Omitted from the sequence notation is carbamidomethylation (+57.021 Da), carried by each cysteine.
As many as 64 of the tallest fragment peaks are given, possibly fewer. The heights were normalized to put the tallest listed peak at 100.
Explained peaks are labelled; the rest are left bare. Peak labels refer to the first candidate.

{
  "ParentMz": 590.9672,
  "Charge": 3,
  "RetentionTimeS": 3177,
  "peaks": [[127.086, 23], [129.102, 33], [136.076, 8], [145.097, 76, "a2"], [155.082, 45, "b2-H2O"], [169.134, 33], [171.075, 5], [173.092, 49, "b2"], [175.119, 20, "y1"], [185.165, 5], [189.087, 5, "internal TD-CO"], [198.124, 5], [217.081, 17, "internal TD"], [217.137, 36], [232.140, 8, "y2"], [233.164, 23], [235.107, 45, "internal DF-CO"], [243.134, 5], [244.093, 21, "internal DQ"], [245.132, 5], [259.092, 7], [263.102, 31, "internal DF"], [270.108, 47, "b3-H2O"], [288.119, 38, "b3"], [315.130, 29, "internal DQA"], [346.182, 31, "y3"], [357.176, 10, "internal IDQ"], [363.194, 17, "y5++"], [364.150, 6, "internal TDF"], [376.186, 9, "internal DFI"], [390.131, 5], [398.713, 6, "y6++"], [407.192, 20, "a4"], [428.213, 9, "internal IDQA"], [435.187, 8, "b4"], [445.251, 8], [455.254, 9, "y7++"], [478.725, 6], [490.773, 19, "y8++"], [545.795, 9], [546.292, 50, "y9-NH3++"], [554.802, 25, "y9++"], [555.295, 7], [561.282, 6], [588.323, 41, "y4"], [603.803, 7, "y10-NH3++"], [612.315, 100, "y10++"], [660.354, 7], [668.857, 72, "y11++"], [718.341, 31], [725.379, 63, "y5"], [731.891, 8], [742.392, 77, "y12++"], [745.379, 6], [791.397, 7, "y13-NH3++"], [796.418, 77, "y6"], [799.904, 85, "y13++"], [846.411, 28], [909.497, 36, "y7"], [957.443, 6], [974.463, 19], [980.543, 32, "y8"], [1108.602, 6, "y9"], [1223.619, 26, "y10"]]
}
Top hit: ATDFIDQALAHK[GG]NGR
Est. probability: 99%
Mods: a diglycine remnant of ubiquitin on K12 | Molecular formula: C75H119N25O25 | Monoisotopic mass: 1769.8809 Da | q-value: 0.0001 | Organism: Mus musculus | Neutral mass: 1769.880 Da | Order not shown by the fragments: A1-T2

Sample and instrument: In terms of species, the sample is from Mus musculus. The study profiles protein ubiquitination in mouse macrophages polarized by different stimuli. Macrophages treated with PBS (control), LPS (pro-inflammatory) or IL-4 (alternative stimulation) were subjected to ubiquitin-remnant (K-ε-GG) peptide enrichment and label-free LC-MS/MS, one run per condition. The sample: material: macrophages; treatment: lipopolysaccharide; extract: K-ε-GG ubiquitin remnant peptide enrichment. The proteins underwent trypsin digestion. Acquired on Q Exactive with HCD.